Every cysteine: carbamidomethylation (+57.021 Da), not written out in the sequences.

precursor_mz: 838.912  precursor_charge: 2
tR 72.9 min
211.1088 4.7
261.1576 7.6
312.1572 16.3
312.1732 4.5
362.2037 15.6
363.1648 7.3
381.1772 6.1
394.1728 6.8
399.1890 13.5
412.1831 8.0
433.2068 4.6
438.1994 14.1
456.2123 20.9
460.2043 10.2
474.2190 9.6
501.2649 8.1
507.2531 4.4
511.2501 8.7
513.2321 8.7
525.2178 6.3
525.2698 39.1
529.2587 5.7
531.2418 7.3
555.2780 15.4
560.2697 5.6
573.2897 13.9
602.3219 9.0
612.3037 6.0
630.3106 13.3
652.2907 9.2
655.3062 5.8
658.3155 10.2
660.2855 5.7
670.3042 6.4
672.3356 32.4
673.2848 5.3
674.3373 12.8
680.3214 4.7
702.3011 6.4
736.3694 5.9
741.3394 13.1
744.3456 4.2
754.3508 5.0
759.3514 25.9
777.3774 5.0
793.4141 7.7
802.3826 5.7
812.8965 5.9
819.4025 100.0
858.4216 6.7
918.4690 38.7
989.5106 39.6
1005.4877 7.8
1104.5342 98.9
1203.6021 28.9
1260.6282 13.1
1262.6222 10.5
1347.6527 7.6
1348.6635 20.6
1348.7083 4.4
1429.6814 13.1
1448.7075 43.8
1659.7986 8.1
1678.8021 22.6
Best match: EVTSGVDAVFFYTNK
Confidence: very high
Formula: C77H113N17O25
Share of listed intensity explained: 69%
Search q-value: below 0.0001
Neutral mass: 1675.809 Da
Labelled peaks: 819.4025 y6+, 1104.5342 y9+, 1448.7075 y13+, 989.5106 y8+, 525.2698 y4+, 918.4690 y7+, 672.3356 y5+, 1203.6021 y10+, 759.3514 b8+, 456.2123 b5-H2O+, 312.1572 b3-H2O+, 362.2037 y3+, 555.2780 b6-H2O+, 573.2897 b6+, 399.1890 b4-H2O+, 741.3394 b8-H2O+, 1260.6282 y11+, 674.3373 y12++, 474.2190 b5+, 1005.4877 b10+, 261.1576 y2+, 1347.6527 y12+, 858.4216 b9+, 670.3042 b7-H2O+, 655.3062 y5-NH3+, 802.3826 y6-NH3+, 211.1088 b2-H2O+, 433.2068 int. DAVF, 507.2531 y4-H2O+

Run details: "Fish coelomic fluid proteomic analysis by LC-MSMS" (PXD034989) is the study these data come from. The sample was digested using trypsin. Measured on timsTOF Pro.